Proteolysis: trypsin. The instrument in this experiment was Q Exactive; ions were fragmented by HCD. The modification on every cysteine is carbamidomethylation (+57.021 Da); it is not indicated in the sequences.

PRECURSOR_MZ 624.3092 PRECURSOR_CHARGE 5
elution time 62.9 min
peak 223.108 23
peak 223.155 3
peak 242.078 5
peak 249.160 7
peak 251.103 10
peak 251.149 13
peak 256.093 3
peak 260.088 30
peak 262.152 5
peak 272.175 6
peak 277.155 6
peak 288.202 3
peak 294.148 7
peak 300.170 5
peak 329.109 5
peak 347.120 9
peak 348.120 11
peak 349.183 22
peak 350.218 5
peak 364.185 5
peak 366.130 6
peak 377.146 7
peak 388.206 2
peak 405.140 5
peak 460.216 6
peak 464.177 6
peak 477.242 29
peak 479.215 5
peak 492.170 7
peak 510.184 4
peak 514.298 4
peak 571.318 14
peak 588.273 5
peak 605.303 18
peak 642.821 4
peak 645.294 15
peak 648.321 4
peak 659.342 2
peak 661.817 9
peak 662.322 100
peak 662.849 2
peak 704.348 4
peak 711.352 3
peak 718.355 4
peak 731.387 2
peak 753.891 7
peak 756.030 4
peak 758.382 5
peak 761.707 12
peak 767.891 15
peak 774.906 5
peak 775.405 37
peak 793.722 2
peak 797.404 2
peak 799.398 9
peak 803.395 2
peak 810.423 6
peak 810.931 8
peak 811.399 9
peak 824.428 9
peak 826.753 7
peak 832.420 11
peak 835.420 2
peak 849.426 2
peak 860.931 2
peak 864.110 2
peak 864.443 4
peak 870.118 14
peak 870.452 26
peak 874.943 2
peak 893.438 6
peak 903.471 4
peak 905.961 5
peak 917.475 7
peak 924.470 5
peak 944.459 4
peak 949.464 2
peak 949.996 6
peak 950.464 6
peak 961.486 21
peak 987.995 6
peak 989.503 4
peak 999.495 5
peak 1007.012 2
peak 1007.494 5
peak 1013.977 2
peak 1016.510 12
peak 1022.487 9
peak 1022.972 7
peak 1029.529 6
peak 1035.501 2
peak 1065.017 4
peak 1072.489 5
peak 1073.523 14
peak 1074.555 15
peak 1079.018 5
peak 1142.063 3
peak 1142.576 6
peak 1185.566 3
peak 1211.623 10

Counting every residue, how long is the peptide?
28 residues in total.

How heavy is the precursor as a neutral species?
3116.510 Da, calculated as (m/z − 1.00728) × 5.

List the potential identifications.
SGDSYLVLHNGPEEASHLHLWIGQQSSR (0.99)

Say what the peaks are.
262.152: y2+ +SR
349.183: y3+ +S
477.242: y4+ +Q
605.303: y5+ +Q
662.322: y6+ +G
775.405: y7+ +I
388.206: y7++
961.486: y8+ +W
1211.623: y10+ +HL
731.387: y12++ +HL
774.906: y13++ +S
810.423: y14++ +A
874.943: y15++ +E
987.995: y17++ +PE
1016.510: y18++ +G
1073.523: y19++ +N
1142.063: y20++ +H
761.707: y20+++
799.398: y21+++ +L
832.420: y22+++ +V
870.118: y23+++ +L
924.470: y24+++ +Y
260.088: b3+ +SGD
347.120: b4+ +S
510.184: b5+ +Y
835.420: b8+ +LVL
1022.487: b19++
1079.018: b20++ +L
460.216: y4-NH3+
588.273: y5-NH3+
294.148: y5-H2O++
645.294: y6-NH3+
758.382: y7-NH3+
944.459: y8-NH3+
1007.494: y18-H2O++
1065.017: y19-NH3++
242.078: b3-H2O+
329.109: b4-H2O+
492.170: b5-H2O+
1013.977: b19-NH3++
223.108: internal SY-CO
223.155: internal LH-CO
249.160: internal YL-CO
251.103: internal SY
251.149: internal LH
272.175: internal LW-CO
277.155: internal YL
300.170: internal LW
348.120: internal DSY-H2O
350.218: internal VLH
364.185: internal SYL
366.130: internal DSY
479.215: internal DSYL
810.931: y14++ M+1
870.452: y23+++ M+1

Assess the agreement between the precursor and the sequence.
Calculated m/z: 624.3086; error: +1.0 ppm.

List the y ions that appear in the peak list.
y2, y3, y4, y5, y6, y7, y8, y10, y12, y13, y14, y15, y17, y18, y19, y20, y21, y22, y23 and y24.

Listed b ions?
b3, b4, b5, b8, b19 and b20.

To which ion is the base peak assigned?
m/z 662.322 is y6+: the last 6 residues (GQQSSR), charge 1+.